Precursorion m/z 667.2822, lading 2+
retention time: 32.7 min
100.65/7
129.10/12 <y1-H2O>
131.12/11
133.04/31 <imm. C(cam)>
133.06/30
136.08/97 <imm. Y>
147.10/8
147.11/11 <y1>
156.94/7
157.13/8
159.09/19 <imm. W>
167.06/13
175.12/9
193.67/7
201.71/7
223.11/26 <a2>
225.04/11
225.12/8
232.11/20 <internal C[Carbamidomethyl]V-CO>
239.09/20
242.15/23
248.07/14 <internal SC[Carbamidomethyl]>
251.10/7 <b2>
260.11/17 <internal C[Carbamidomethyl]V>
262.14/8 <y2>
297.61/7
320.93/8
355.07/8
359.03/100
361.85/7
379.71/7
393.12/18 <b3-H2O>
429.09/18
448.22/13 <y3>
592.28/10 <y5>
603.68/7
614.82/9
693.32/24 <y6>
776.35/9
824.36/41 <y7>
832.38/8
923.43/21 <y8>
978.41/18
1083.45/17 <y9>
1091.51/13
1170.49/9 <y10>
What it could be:
1. YSC[Carbamidomethyl]VMTGSWDK (0.99)
Calculated monoisotopic mass: 1332.5479 Da
Share of listed intensity explained: 52%
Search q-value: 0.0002
Precursor neutral mass: 1332.550 Da
Order not fixed by the main ion series: G7-S8

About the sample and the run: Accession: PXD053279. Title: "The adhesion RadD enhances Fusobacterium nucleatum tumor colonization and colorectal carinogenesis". organism=Homo sapiens. Experimental condition: strain: HCT116 (prey membrane proteins); material: streptavidin pull-down eluate; genotype: wild type F. nucleatum bait; treatment: bait: biotinylated F. nucleatum membrane proteins. The peptides come from proteins digested with trypsin. Instrument = Q Exactive HF; fragmentation = HCD.